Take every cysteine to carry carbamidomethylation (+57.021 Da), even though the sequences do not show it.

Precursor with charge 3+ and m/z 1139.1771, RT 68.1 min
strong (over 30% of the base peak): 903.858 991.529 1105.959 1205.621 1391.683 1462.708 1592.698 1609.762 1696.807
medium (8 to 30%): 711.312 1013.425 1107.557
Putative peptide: GHGDSTRPACCYTQQSFAADVDAFLEAVGER (60%)
Matched peaks: 711.312 b7, 903.858 b16++, 991.529 y9, 1105.959 b20++, 1205.621 y11, 1391.683 y13, 1462.708 y14, 1609.762 y15, 1696.807 y16

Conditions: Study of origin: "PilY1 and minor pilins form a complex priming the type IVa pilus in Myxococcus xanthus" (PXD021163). Sample origin: Myxococcus xanthus DK 1622. Sample details: strain: DK1622 derivative. Digested with trypsin. Recorded on Q Exactive.